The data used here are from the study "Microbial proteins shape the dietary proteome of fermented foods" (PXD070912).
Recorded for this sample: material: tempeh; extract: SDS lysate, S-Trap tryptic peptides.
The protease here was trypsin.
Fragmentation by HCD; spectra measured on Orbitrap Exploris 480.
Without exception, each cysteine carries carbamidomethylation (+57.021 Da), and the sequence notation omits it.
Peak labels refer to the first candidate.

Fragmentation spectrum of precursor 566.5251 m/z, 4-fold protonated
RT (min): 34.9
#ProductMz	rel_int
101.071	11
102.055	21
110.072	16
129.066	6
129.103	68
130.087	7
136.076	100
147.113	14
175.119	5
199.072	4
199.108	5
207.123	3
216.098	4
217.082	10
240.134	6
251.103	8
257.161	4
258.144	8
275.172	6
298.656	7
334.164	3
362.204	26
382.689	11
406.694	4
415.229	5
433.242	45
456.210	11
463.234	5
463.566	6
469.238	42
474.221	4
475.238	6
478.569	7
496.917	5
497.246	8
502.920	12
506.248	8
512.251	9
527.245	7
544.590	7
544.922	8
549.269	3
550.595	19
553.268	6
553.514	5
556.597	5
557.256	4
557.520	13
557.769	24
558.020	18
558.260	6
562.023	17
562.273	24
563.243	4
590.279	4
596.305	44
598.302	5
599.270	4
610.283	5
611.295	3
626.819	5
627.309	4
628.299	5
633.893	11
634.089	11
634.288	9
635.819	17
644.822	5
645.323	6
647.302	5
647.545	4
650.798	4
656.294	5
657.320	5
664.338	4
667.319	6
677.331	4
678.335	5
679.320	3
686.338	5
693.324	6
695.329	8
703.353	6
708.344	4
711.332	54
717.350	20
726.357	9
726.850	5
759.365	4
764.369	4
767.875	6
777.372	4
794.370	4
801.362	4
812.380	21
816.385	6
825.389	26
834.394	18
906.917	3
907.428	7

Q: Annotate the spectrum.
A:
- 136.08: Y immonium
- 129.10: y1-H2O
- 711.33: y6
- 433.24: y4
- 596.31: y5
- 362.20: y3
- 825.39: b15-H2O^2+
- 562.27: p-NH3^4+
- 102.06: a1
- 812.38: y7
- 717.35: b13-H2O^2+
- 834.39: b15^2+
- 562.02: p-H2O^4+
- 635.82: b12-H2O^2+
- 147.11: y1
- 456.21: b4-H2O
- 101.07: Q immonium
- 217.08: internal-TD
- 726.36: b13^2+
- 258.14: y2-NH3
- 527.25: b5-H2O
- 298.66: y5^2+
- 130.09: y1-NH3
- 129.07: internal-AG
- 275.17: y2
- 767.88: b14-H2O^2+
- 693.32: y6-H2O
- 645.32: b12^2+ iso1
- 678.34: y18^3+
- 556.60: b15^3+
- 644.82: b12^2+
- 415.23: y4-H2O
- 628.30: b6-H2O
- 794.37: y7-H2O
- 257.16: y2-H2O
- 406.69: y7^2+
- 216.10: internal-SQ
- 474.22: b4
- 199.07: internal-TD-H2O
- 906.92: b16-H2O^2+

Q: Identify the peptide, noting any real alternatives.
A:
#1 ETKDATKEKAGEYTDYASQK, almost certain

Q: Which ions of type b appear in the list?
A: b4, b12, b13 and b15.